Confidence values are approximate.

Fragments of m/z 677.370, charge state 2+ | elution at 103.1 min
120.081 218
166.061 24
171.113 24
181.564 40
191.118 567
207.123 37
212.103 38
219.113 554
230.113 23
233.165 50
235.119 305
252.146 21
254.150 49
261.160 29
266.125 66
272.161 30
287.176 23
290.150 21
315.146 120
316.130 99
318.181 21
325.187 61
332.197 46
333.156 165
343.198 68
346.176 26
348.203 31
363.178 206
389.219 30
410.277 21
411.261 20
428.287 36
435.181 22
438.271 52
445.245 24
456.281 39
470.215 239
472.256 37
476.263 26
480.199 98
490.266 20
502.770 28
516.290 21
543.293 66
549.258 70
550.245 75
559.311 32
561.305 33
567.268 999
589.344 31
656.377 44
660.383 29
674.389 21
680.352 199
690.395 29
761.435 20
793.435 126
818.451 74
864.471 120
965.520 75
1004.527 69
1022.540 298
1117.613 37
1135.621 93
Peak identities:
333.156 y_2 +QW
470.215 y_3 +H
567.268 y_4 +P
680.352 y_5 +L
793.435 y_6 +L
864.471 y_7 +A
965.520 y_8 +T
1022.540 y_9 +G
1135.621 y_10 +L
219.113 b_2 +AF
332.197 b_3 +L
389.219 b_4 +G
490.266 b_5 +T
561.305 b_6 +A
674.389 b_7 +L
315.146 y_2-H2O
316.130 y_2-NH3
549.258 y_4-H2O
550.245 y_4-NH3
1004.527 y_9-H2O
502.770 y_9-H2O++
1117.613 y_10-H2O
559.311 y_10-H2O++
472.256 b_5-H2O
543.293 b_6-H2O
656.377 b_7-H2O
191.118 a_2
171.113 int LG
207.123 int PH-CO
212.103 int GTA-H2O
230.113 int GTA
233.165 int FL-CO
235.119 int PH
254.150 int LGT-H2O
261.160 int FL
266.125 int HQ
272.161 int LGT
318.181 int FLG
343.198 int LGTA
348.203 int LPH
363.178 int PHQ
476.263 int LPHQ
120.081 imm F
Proposed peptide: AFLGTALLPHQW (confidence 0.99)
Mods: none | Chemical formula: C66H96N16O15 | Monoisotopic mass: 1352.7241 Da | Intensity explained: 88% | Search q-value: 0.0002 | From protein: Acyl-coenzyme A thioesterase 8 (ACOT8, O14734) | Residues: 234-245 | Taxon: Homo sapiens | Measured neutral mass: 1352.725 Da

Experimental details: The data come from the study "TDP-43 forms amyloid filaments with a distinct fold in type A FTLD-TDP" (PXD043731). This one is from Homo sapiens. The protein sample was treated with chymotrypsin for digestion. These are HCD spectra acquired on Orbitrap Eclipse.